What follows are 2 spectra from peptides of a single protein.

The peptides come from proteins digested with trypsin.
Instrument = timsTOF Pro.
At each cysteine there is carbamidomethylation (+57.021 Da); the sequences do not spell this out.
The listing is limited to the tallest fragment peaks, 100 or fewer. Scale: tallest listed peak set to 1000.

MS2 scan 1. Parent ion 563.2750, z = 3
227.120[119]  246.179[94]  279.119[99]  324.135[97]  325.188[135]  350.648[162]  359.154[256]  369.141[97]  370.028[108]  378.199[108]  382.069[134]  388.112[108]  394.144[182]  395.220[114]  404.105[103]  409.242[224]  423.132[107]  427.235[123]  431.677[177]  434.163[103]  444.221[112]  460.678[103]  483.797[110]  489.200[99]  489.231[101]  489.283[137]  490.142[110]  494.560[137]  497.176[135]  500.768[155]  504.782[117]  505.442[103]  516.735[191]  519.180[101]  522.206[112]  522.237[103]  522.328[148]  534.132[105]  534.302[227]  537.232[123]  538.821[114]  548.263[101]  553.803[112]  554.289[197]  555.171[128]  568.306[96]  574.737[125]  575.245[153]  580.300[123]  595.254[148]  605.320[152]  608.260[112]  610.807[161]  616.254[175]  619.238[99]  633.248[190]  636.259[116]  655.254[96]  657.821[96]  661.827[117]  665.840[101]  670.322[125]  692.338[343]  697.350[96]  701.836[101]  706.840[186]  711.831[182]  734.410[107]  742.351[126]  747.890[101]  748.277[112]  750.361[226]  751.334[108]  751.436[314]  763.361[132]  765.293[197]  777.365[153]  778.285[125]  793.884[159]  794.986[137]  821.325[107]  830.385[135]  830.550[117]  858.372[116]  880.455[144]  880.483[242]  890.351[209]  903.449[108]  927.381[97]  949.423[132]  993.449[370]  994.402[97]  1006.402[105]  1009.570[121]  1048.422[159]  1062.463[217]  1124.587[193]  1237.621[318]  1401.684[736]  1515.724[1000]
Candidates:
- TANYDDKEQTLYVK [very strong]
Fragment matches:
246.179,y2
359.154,int DDK
378.199,int TLY
409.242,y3
460.678,b8-17^2
504.782,y8^2
522.328,y4
574.737,b10-18^2
575.245,b10-17^2
610.807,y10-18^2
692.338,y11-18^2
734.410,y6-17
751.436,y6
793.884,y13^2
880.483,y7
1048.422,b9-17
1401.684,y11
1515.724,y12

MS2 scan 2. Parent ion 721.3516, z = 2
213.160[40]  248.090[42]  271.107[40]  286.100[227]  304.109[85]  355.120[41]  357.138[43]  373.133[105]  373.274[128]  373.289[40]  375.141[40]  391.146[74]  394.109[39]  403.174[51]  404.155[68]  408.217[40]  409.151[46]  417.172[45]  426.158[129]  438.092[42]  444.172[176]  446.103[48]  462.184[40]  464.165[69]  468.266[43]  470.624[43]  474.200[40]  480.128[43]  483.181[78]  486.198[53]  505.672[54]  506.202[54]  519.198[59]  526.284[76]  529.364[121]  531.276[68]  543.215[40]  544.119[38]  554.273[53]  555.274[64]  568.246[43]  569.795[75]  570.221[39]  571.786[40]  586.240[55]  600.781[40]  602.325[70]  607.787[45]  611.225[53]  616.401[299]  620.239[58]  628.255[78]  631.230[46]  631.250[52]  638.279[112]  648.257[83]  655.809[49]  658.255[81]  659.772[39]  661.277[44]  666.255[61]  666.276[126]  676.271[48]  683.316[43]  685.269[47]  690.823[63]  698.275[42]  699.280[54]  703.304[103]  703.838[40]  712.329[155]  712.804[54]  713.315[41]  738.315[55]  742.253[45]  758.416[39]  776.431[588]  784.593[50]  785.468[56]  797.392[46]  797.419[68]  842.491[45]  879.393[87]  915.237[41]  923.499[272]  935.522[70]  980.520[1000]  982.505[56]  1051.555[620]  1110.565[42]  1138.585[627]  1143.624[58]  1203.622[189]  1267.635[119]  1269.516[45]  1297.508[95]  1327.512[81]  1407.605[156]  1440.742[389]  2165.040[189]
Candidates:
- SSESAGFCSGVILK [very strong]
Fragment matches:
213.160,int VI
286.100,b3-18
304.109,b3
373.133,b4-18
373.274,y3
391.146,b4
404.155,int CSGV
444.172,b5-18
462.184,b5
519.198,b6
526.284,y10^2
529.364,y5
569.795,y11^2
616.401,y6
638.279,a7
648.257,b7-18
666.276,b7
758.416,y7-18
776.431,y7
923.499,y8
980.520,y9
1051.555,y10
1138.585,y11
1267.635,y12

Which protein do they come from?
Protein Z, vitamin K-dependent plasma glycoprotein a (proza, A0A8C9XU41, Sander lucioperca).

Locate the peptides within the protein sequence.
SSESAGFCSGVILK (215-228), TANYDDKEQTLYVK (253-266).

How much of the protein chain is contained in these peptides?
Together they cover 28 out of 427 residues (7%).